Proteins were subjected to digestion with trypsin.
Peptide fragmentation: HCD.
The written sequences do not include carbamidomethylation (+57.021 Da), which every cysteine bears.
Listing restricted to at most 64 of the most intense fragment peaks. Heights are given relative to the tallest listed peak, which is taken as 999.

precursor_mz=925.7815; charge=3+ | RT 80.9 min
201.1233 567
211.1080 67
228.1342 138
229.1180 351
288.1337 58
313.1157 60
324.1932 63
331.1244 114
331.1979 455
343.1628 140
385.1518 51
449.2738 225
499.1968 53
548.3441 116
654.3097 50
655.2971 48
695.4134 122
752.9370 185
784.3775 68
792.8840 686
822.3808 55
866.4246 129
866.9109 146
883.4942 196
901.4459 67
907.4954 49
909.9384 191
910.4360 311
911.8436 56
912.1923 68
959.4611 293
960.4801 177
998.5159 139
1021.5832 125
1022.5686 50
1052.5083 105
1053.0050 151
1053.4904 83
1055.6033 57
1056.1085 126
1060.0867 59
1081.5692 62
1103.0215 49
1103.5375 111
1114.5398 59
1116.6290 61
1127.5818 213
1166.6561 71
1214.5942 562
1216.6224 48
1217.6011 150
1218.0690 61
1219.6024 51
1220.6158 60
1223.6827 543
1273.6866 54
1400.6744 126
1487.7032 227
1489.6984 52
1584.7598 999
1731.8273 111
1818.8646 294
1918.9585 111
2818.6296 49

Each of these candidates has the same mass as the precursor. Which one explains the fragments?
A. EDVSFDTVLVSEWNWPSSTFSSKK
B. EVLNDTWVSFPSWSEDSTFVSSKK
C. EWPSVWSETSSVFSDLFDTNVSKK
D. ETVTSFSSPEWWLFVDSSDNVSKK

Answer: B
How many b and y ions match? 1 for A, 18 for B, 0 for C and 0 for D.

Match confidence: 99%
Fragment matches: 201.1233 [a2]; 211.1080 [b2-H2O]; 228.1342 [int LN]; 229.1180 [b2]; 288.1337 [int TW]; 313.1157 [int NDT-H2O]; 324.1932 [b3-H2O]; 331.1244 [int NDT]; 343.1628 [int LND]; 449.2738 [y4]; 548.3441 [y5]; 654.3097 [b6-H2O]; 655.2971 [b6-NH3]; 695.4134 [y6]; 784.3775 [y14-NH3 2+]; 792.8840 [y14 2+]; 866.4246 [y15 2+]; 883.4942 [y8]; 909.9384 [y16 2+]; 910.4360 [y16 2+ M+1]; 959.4611 [y17 2+]; 998.5159 [y9]; 1052.5083 [y18 2+]; 1053.0050 [y18 2+ M+1]; 1103.0215 [y19 2+]; 1214.5942 [y11]; 1400.6744 [y12]; 1487.7032 [y13]; 1584.7598 [y14]; 1731.8273 [y15]; 1818.8646 [y16]